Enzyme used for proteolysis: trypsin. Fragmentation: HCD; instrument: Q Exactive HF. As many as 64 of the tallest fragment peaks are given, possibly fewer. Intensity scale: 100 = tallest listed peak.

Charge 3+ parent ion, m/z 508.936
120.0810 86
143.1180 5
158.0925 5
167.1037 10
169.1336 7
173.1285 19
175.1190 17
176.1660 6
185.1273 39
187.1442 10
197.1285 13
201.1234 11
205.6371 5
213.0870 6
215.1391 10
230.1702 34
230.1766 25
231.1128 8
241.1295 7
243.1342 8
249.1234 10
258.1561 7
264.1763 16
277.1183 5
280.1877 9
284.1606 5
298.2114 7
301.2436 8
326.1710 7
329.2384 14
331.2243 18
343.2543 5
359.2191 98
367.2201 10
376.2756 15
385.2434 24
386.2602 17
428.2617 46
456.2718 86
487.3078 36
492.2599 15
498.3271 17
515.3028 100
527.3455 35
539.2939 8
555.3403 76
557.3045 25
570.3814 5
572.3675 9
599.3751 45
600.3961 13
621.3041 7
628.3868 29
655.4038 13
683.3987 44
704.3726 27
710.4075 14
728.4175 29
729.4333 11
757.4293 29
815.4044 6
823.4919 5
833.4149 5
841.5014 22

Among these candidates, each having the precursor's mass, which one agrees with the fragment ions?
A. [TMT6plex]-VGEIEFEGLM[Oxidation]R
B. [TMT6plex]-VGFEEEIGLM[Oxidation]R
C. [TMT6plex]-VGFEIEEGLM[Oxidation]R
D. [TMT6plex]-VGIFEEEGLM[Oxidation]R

Answer: A

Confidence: 99%
Marked peaks:
120.0810	imm(F)
158.0925	y1-NH3
175.1190	y1
230.1702	intact tag
258.1561	y2-CH4SO
301.2436	a1
329.2384	b1
386.2602	b2
428.2617	y4-CH4SO
487.3078	a3
492.2599	y4
515.3028	b3
557.3045	y5-CH4SO
600.3961	a4
621.3041	y5
628.3868	b4
704.3726	y6-CH4SO
729.4333	a5
757.4293	b5
833.4149	y7-CH4SO